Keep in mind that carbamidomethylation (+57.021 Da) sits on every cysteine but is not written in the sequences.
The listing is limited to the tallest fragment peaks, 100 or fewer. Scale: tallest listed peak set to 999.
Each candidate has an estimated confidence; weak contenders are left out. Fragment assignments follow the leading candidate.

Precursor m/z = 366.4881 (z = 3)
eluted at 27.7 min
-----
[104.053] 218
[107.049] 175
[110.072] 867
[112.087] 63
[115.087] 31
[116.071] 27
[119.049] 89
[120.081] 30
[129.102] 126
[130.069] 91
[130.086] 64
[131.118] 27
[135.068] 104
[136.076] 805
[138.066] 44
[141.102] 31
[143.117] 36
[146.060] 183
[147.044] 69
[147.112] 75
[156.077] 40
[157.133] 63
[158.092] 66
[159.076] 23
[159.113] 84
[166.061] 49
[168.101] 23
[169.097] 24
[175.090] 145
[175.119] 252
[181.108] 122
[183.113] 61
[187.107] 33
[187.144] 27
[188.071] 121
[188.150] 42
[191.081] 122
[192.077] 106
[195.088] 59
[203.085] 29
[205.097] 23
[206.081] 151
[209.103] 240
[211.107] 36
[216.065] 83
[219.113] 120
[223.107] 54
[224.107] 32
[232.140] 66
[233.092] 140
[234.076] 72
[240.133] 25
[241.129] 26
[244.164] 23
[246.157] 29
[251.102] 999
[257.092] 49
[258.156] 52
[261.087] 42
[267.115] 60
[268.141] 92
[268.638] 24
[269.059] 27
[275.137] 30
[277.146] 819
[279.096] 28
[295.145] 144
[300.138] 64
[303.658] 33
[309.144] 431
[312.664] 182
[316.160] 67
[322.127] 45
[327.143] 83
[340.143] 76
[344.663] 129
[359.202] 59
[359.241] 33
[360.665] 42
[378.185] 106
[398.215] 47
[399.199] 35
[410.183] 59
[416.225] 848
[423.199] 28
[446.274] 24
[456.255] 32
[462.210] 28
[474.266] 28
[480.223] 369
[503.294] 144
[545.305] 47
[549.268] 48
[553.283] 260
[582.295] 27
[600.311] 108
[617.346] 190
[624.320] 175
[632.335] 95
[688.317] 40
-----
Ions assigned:
  175.12 y1
  423.20 y3
  480.22 y4
  309.14 y5++
  688.32 y6
  344.66 y6++
  410.18 y7++
  279.10 b2
  158.09 y1-NH3
  258.16 y2-CH4SO
  359.20 y3-CH4SO
  416.23 y4-CH4SO
  462.21 y4-H2O
  553.28 y5-CH4SO
  277.15 y5-CH4SO++
  300.14 y5-H2O++
  624.32 y6-CH4SO
  312.66 y6-CH4SO++
  378.19 y7-CH4SO++
  261.09 b2-H2O
  251.10 a2
  340.14 int(MAH)
  104.05 immonium M
  110.07 immonium H
  112.09 immonium R-NH3
  136.08 immonium Y
Candidate: DYMAHGTM(ox)R
Estimated probability: 99%
Alternatives: nothing close
PTMs: oxidation on M8; Calculated monoisotopic mass: 1096.4430 Da; Bonds covered: 6 of 8; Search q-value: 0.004; Precursor neutral mass: 1096.442 Da; Order taken from the database: D1-Y2, T7-M8

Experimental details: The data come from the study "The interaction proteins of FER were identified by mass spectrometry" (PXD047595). Taxon: Arabidopsis thaliana. Sample details: genotype: FER-GFP transgenic; treatment: FER-GFP pull-down. Peptides were produced with trypsin as the protease. The measurements used Q Exactive Plus as the mass spectrometer and HCD for fragmentation.